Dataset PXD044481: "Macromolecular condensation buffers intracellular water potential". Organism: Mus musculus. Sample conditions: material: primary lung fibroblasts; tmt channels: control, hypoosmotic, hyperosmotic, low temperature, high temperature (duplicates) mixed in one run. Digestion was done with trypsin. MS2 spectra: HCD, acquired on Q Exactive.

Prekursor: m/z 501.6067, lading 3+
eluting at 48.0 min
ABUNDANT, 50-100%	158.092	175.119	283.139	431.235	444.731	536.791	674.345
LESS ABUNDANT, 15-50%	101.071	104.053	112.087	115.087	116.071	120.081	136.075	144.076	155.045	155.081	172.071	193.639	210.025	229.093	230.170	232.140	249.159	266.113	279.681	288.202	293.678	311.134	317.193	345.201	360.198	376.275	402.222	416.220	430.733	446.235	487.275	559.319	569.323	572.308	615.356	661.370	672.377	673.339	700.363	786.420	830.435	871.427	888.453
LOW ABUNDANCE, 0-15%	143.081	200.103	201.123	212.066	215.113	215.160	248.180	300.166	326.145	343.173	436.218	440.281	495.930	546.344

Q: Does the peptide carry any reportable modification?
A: Reportable modification: yes; a TMT 6/10/11-plex tag on the N-terminus.

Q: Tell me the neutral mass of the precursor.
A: 1501.798 Da, where the mass equals 3 times (m/z − 1.00728).

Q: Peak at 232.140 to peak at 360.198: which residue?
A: The distance between the peaks is 128.058, which fits the residue mass of glutamine (Q), 128.059.

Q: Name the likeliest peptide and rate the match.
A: {"[+229.1629]-RAEMNGLAAQGR": "99%"}

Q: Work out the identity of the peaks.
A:
175.119 → y1
444.731 → b6++
431.235 → y4
158.092 → y1-NH3
536.791 → b8++
569.323 → b3-NH3
293.678 → b3++
172.071 → internal NG
101.071 → immonium Q
672.377 → y7
416.220 → b5++
144.076 → internal NG-CO
104.053 → immonium M
112.087 → immonium R-NH3
871.427 → b6-NH3
230.170 → tag ion
115.087 → internal AA-CO
888.453 → b6
360.198 → y3
786.420 → y8
700.363 → b4-NH3
232.140 → y2
193.639 → b1++
615.356 → y6
572.308 → b9++
215.113 → y2-NH3
440.281 → b2-NH3
495.930 → p-NH3+++
143.081 → internal AA
343.173 → y3-NH3
200.103 → internal AQ
436.218 → b6-NH3++

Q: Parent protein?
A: Fructose-bisphosphate aldolase C (Aldoc, P05063), residues 331 to 342.

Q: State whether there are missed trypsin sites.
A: 1; cleavage was missed after R1.

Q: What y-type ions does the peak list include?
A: y1, y2, y3, y4, y6, y7 and y8.